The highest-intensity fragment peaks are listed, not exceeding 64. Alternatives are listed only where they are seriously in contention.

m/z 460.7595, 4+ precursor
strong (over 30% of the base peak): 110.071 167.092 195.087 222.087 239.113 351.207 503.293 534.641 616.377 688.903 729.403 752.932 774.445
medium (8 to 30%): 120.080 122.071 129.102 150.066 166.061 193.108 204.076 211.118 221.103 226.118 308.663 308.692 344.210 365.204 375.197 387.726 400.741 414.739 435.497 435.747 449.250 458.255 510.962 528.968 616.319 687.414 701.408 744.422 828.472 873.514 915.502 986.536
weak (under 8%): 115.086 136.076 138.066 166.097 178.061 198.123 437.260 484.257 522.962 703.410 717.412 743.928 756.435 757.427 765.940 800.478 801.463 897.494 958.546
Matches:
1. THPQFRSIVSALKREA (99%)
Calculated monoisotopic mass: 1839.0115 Da
Matched intensity: 59%
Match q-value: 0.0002
Source protein: Complement C5 (C5, P01031)
Position in protein: 1201-1216
Measured neutral mass: 1839.009 Da
Order taken from the database: F5-I8, R14-A16
Peak identities: 110.071 immonium H | 120.080 immonium F | 198.123 int(PQ-28) | 211.118 a2 | 221.103 b2-18 | 226.118 int(PQ) | 239.113 b2 | 308.692 y5^2 | 344.210 y6^2 | 375.197 y3 | 387.726 y7^2 | 435.497 y15^4 | 435.747 y15^4 M+1 | 437.260 y8^2 | 484.257 b8^2 | 503.293 y4 | 534.641 y14^3 | 616.319 int(PQFRS) | 616.377 y5 | 687.414 y6 | 688.903 y12^2 | 729.403 int(PQFRSI) | 743.928 y13-18^2 | 744.422 y13-17^2 | 752.932 y13^2 | 756.435 y7-18 | 774.445 y7 | 801.463 y14^2 | 873.514 y8

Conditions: Origin (species): Homo sapiens. Recorded for this sample: material: tumor tissue; clinical group: clear cell renal cell carcinoma; extract: HLA class II peptides (Tü39 and L243 immunoprecipitation). The peptides were analyzed without enzymatic digestion. The measurements used LTQ Orbitrap as the mass spectrometer and HCD for fragmentation.